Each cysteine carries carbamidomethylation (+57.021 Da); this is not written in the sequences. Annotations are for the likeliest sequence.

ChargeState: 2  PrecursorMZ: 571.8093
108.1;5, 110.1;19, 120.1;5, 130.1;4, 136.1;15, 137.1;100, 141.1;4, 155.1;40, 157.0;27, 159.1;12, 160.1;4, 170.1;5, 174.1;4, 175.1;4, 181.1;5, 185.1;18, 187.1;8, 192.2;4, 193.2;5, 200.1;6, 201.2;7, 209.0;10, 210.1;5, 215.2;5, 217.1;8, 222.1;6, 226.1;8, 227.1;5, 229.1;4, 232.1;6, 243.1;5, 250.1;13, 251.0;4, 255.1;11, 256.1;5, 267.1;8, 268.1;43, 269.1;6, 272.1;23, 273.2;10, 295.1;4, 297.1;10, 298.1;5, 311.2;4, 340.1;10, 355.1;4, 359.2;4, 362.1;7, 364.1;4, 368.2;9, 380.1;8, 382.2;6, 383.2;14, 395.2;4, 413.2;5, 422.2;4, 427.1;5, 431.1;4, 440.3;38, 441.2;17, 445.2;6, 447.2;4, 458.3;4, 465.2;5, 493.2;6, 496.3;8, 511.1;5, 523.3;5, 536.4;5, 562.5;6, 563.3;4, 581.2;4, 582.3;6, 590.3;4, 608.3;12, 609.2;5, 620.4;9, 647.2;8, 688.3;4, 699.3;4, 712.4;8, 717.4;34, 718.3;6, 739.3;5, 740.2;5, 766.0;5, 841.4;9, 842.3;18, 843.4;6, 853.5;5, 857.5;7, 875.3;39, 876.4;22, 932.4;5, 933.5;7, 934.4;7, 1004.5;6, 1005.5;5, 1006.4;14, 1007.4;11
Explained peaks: 155.1 = y(1) | 383.2 = y(3) | 496.3 = y(4) | 712.4 = y(6) | 1006.4 = y(8) | 431.1 = b(3) | 647.2 = b(5) | 137.1 = y(1)-H2O | 608.3 = y(5)-NH3 | 413.2 = b(3)-H2O | 250.1 = b(2)-H2O or y(2)-H2O | 268.1 = y(2) or b(2) | 875.3 = y(7) or b(7) | 136.1 = Imm-Y | 609.2 = y(5)-NH3 iso1 | 1007.4 = y(8) iso1
Peptide call: K(+8)MYSEIDIK(+8) [0.99]
Error: +1.4 ppm | Intensity explained: 34% | Bonds covered: 5 of 8 | Species: Homo sapiens | Measured neutral mass: 1141.604 Da

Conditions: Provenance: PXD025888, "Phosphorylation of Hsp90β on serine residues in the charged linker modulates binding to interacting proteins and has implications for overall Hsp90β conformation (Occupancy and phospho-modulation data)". The sample material stems from Homo sapiens. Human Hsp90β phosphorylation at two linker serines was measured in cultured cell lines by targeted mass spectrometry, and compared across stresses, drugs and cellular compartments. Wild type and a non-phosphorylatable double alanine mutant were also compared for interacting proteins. The mass spectrometer was Orbitrap Fusion. Fragment masses are of low resolution, good to about 0.5 m/z.